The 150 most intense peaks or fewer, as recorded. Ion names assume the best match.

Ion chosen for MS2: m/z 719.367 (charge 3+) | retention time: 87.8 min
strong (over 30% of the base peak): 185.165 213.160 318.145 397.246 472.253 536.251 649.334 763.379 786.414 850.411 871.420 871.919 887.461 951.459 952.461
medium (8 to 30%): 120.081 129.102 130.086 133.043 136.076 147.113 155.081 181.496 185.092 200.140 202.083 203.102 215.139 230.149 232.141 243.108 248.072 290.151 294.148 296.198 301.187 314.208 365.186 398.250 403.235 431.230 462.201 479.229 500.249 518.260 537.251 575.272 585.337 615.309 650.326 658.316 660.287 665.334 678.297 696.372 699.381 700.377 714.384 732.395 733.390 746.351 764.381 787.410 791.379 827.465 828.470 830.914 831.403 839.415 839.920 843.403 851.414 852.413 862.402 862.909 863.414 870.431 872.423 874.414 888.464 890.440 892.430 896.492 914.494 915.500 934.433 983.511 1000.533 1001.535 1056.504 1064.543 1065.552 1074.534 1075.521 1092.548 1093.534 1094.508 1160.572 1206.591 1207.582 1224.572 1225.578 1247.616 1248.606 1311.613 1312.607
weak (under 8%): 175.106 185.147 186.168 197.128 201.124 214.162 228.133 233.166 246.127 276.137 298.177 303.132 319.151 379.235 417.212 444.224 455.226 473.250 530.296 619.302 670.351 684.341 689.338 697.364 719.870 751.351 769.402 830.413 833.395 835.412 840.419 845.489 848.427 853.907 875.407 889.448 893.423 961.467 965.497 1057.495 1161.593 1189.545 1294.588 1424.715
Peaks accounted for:
129.102 y1-H2O
130.086 y1-NH3
133.043 C(cam) immonium
136.076 Y immonium
147.113 y1
155.081 int PG
175.106 int TT-CO
185.092 int TT-H2O
185.165 a2
186.168 a2 isotope
197.128 int LT-H2O
200.140 int NL-CO
201.124 int LS
202.083 int SN
203.102 int TT
213.160 b2
214.162 b2 isotope
215.139 int LT
228.133 int NL
230.149 y2-CH4SO
243.108 int GNA
248.072 int SC(+57.02)
276.137 y2-H2O
294.148 y2
296.198 b3-H2O
301.187 y3-CH4SO
303.132 int TSN
314.208 b3
318.145 int PGY
319.151 int PGY isotope
365.186 y3
397.246 b4-H2O
398.250 b4-H2O isotope
431.230 int PGYL
462.201 y4-NH3
472.253 y5-CH4SO
479.229 y4
518.260 int PGYLS
536.251 y5
537.251 y5 isotope
585.337 y6-CH4SO
649.334 y6
678.297 int PGYLSC(+57.02)
699.381 y7-CH4SO
714.384 b7-H2O
732.395 b7
746.351 y7-NH3
763.379 y7
764.381 y7 isotope
786.414 y8-CH4SO
827.465 b8-H2O
828.470 b8-H2O isotope
833.395 y8-NH3
839.415 y16-CH4SO(2+)
839.920 y16-CH4SO(2+) isotope
840.419 y16-CH4SO(2+) 2nd isotope
845.489 b8
850.411 y8
851.414 y8 isotope
852.413 y8 2nd isotope
862.402 y16-H2O(2+)
862.909 y16-NH3(2+)
863.414 y16-NH3(2+) isotope
871.420 y16(2+)
871.919 y16(2+) isotope
872.423 y16(2+) 2nd isotope
887.461 y9-CH4SO
888.464 y9-CH4SO isotope
914.494 b9-H2O
915.500 b9-H2O isotope
934.433 y9-NH3
951.459 y9
952.461 y9 isotope
1064.543 y10
1065.552 y10 isotope
1074.534 b10-H2O
1092.548 b10
1160.572 y11-CH4SO
1224.572 y11
1225.578 y11 isotope
1247.616 y12-CH4SO
1294.588 y12-NH3
1311.613 y12
1312.607 y12 isotope
Ranking: {"VLTTPGYLSC(+57.02)LTSNLGNAM(+15.99)K": "99%"}
Modifications: carbamidomethylation on C10 and oxidation on M19 | Calculated mass: 2155.0653 Da | Explained intensity: 74% | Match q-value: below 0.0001 | Protein match: Helicase associated domain (Ha2) protein (TGME49_318440, A0A125YMN8)

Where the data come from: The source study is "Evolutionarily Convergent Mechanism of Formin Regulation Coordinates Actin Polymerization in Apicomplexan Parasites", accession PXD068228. Organism: Toxoplasma gondii ME49. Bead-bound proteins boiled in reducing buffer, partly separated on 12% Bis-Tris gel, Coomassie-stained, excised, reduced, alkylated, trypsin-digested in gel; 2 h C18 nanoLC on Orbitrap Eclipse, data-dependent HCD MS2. The sample: strain: ME49; extract: in-gel tryptic digest. Peptides were produced with trypsin as the protease. Data acquired on Orbitrap Eclipse.